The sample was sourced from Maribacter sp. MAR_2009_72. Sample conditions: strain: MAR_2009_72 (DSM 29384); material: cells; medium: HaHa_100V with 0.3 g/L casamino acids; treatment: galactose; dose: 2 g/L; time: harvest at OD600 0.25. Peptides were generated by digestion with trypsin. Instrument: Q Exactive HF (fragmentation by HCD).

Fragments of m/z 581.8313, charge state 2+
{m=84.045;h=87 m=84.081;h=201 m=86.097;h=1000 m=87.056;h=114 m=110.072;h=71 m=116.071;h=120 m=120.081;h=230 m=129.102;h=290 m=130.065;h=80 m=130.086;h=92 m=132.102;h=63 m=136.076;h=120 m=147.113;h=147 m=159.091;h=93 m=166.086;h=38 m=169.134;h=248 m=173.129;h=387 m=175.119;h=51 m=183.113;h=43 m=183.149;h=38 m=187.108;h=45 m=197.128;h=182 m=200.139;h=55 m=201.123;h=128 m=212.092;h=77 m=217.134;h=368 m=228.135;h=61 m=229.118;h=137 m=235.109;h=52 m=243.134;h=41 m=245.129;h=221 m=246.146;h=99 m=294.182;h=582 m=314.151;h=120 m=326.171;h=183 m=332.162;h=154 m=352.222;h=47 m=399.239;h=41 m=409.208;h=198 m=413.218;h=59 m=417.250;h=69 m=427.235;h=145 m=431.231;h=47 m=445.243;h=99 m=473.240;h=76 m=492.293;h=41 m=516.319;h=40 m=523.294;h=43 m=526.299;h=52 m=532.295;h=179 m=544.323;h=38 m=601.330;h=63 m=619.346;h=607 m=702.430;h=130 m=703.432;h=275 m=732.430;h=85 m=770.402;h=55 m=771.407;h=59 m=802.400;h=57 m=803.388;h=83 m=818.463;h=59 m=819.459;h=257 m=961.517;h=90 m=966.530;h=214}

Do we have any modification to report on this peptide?
Yes, report deamidation on N8.

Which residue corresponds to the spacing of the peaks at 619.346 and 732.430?
The match is leucine or isoleucine (L/I): gap 113.084, residue mass 113.084.

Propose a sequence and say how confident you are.
  VPFSIPIN[Deamidated]FK 0.99

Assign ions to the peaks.
147.11 is y1, 294.18 is y2, 409.21 is y3, 619.35 is y5, 732.43 is y6, 819.46 is y7, 966.53 is y8, 532.30 is y9 2+, 197.13 is b2, 431.23 is b4, 129.10 is y1-H2O, 130.09 is y1-NH3, 523.29 is y9-H2O 2+, 413.22 is b4-H2O, 526.30 is b5-H2O, 169.13 is a2, 173.13 is internal SI-CO, 183.11 is internal SI-H2O, 201.12 is internal SI, 217.13 is internal PF-CO, 229.12 is internal IN[Deamidated], 235.11 is internal FS, 245.13 is internal PF, 314.15 is internal PFS-H2O, 326.17 is internal PIN[Deamidated], 332.16 is internal PFS, 445.24 is internal PFSI, 473.24 is internal PIN[Deamidated]F, 84.08 is imm. K-NH3, 86.10 is imm. L/I, 120.08 is imm. F

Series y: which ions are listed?
y1, y2, y3, y5, y6, y7, y8 and y9.

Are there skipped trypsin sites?
None were missed.

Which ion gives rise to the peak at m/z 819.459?
For m/z 819.459, the assignment is y7: the last 7 residues (SIPINFK), charge 1+.

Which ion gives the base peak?
The peak at m/z 86.097 belongs to imm. L/I, i.e. the immonium ion of leucine or isoleucine.